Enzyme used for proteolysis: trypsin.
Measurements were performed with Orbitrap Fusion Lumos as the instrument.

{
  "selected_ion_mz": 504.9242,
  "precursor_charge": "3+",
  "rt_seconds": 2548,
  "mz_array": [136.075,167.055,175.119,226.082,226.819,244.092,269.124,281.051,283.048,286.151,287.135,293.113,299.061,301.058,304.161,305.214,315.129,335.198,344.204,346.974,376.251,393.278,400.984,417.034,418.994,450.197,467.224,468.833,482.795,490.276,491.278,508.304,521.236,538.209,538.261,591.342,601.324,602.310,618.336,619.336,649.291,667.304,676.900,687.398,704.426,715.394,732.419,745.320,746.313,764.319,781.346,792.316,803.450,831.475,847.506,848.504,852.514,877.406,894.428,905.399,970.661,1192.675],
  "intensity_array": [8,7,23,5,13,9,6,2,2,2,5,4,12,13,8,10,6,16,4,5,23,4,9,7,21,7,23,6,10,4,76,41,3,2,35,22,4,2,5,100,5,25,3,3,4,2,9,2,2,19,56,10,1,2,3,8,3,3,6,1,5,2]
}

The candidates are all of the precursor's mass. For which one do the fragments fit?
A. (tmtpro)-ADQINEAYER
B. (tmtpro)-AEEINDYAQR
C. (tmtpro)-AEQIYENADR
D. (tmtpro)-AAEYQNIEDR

Candidate A, (tmtpro)-ADQINEAYER. Looking at matched b and y ions, we get 11 for A, 2 for B, 2 for C and 2 for D.

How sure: almost certain, 99%
Assignments: 175.119 y1 | 304.161 y2 | 467.224 y3 | 538.261 y4 | 667.304 y5 | 781.346 y6 | 894.428 y7 | 376.251 b1 | 491.278 b2 | 619.336 b3 | 732.419 b4 | 286.151 y2-H2O | 287.135 y2-NH3 | 450.197 y3-NH3 | 521.236 y4-NH3 | 649.291 y5-H2O | 764.319 y6-NH3 | 877.406 y7-NH3 | 601.324 b3-H2O | 602.310 b3-NH3 | 715.394 b4-NH3 | 591.342 a3 | 704.426 a4 | 244.092 DQ internal | 293.113 YE internal | 315.129 NEA internal | 136.075 immonium Y | 305.214 whole tag